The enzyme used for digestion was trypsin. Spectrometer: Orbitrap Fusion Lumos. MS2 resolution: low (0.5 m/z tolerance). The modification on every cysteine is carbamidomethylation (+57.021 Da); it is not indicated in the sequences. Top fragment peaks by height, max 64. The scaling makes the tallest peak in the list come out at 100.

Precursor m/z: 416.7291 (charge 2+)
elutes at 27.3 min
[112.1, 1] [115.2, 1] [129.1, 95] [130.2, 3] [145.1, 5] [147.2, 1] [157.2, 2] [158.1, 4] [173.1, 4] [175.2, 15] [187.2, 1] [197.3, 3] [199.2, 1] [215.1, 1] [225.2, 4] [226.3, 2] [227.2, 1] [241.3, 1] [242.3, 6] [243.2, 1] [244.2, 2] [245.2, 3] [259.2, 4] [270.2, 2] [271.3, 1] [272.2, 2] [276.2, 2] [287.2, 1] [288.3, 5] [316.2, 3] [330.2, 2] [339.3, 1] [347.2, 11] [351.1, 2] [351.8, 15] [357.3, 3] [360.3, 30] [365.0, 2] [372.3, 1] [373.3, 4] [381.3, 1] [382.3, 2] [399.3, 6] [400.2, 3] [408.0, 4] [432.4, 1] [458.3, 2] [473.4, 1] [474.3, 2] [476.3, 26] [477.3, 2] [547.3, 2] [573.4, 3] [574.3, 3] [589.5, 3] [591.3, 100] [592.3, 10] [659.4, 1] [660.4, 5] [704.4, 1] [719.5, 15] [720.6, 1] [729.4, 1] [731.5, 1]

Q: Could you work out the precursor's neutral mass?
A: Taking the proton mass 1.00728 off the m/z and then multiplying by 2 gives 831.444 Da.

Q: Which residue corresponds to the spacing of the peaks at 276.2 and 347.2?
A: The interval measures 71.0 and matches alanine (A), residue mass 71.0.

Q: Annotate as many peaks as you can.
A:
* 175.2 = y1
* 276.2 = y2
* 347.2 = y3
* 476.3 = y4
* 591.3 = y5
* 719.5 = y6
* 360.3 = y6++
* 242.3 = b2
* 357.3 = b3
* 157.2 = y1-H2O
* 158.1 = y1-NH3
* 259.2 = y2-NH3
* 573.4 = y5-H2O
* 225.2 = b2-NH3
* 477.3 = y4 13C
* 592.3 = y5 13C
* 720.6 = y6 13C

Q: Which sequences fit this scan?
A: LKDEATR [strong]